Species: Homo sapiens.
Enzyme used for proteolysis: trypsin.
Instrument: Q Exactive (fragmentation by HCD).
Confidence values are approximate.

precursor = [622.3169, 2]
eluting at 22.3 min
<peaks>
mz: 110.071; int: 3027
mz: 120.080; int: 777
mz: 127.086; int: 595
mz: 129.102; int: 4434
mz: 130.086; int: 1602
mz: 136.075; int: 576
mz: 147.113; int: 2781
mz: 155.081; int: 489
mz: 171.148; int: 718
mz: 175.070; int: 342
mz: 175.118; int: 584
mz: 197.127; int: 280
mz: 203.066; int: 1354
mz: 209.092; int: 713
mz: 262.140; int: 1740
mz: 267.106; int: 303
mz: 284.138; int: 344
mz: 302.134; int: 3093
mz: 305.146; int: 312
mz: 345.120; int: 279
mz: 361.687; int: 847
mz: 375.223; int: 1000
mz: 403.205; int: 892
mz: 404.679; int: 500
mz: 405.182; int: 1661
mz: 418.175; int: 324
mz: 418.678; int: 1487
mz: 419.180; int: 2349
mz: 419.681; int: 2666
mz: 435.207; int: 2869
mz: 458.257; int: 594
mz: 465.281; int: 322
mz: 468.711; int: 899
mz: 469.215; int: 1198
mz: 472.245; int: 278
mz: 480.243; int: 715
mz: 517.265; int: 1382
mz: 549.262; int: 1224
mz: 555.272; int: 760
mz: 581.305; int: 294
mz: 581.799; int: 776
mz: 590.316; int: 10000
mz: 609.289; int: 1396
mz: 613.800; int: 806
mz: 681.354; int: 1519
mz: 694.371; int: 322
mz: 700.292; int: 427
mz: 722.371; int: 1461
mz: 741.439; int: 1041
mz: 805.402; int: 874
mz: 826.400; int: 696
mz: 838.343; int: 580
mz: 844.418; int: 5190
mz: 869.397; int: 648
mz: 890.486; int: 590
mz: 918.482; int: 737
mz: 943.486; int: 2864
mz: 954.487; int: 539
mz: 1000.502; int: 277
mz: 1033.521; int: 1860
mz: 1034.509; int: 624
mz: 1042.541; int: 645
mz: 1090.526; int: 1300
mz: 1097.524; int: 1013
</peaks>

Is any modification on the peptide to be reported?
Yes, it bears oxidation on M6.

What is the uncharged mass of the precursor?
A neutral mass of 1242.619 Da follows from (m/z − 1.00728) × 2.

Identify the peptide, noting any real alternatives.
RWHELM[+15.9949]LDK, almost certain, 99%

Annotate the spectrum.
ion	m/z
prec-64^2	590.32
y1-18	129.10
Imm-H	110.07
b6^2	435.21
y1	147.11
b8-64	1033.52
y2	262.14
y1-17	130.09
b5	722.37
b4	609.29
b8^2	549.26
b8	1097.52
y3	375.22
b5^2	361.69
prec-17^2	613.80
b3	480.24
b6	869.40
y4-64	458.26
b4^2	305.15

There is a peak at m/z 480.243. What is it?
Identity of m/z 480.243: b3 - the first 3 residues (RWH), charge 1+.

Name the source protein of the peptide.
Acid ceramidase (ASAH1, Q13510), residues 61 to 69.

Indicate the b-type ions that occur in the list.
b3, b4, b5, b6 and b8.

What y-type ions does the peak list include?
y1, y2 and y3.